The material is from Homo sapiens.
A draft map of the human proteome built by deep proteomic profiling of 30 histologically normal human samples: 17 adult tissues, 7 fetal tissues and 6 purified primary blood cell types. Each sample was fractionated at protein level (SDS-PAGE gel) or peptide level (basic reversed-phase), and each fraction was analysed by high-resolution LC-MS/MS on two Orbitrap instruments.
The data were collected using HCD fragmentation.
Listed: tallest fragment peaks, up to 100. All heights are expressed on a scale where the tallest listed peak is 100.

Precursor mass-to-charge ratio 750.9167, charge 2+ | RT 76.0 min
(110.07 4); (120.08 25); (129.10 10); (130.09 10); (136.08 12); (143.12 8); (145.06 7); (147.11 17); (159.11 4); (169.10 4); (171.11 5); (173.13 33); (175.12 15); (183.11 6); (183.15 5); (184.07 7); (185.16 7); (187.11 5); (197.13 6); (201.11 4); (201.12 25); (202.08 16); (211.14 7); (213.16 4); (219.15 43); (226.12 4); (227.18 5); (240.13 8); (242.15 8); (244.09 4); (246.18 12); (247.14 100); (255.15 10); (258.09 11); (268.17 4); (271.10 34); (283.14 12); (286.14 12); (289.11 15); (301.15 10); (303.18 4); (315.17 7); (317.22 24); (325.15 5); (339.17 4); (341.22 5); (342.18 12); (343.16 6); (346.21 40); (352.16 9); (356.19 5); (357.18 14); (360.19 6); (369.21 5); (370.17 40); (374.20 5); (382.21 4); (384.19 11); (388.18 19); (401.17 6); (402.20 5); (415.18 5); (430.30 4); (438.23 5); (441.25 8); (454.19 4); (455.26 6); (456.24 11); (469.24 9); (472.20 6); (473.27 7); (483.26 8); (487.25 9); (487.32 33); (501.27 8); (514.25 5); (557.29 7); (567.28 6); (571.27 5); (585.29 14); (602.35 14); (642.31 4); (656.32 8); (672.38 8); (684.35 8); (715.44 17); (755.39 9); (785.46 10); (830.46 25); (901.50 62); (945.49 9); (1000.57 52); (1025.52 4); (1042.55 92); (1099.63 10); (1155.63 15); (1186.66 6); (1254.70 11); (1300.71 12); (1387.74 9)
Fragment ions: 147.11 y1, 246.18 y2, 317.22 y3, 430.30 y4, 487.32 y5, 602.35 y6, 715.44 y7, 830.46 y8, 901.50 y9, 1000.57 y10, 1099.63 y11, 1186.66 y12, 1300.71 y14, 1387.74 y15, 201.12 b2, 315.17 b4, 402.20 b5, 501.27 b6, 129.10 y1-H2O, 130.09 y1-NH3, 183.11 b2-H2O, 240.13 b3-H2O, 384.19 b5-H2O, 483.26 b6-H2O, 173.13 a2, 374.20 a5, 473.27 a6, 184.07 int. SGG-H2O, 202.08 int. SGG, 242.15 int. GLA, 286.14 int. VAD, 289.11 int. SGGS, 301.15 int. GGSV, 341.22 int. GLAV, 357.18 int. N[Deamidated]GLA, 401.17 int. DLN[Deamidated]G, 415.18 int. ADLN[Deamidated]
Proposed peptide: ISGGSVVADLN[Deamidated]GLAVK
Posterior probability: 0.99
Modified residues: deamidation on N11
Share of listed intensity explained: 41%
Observed mass: 1499.819 Da
Residues whose order the peaks leave open: none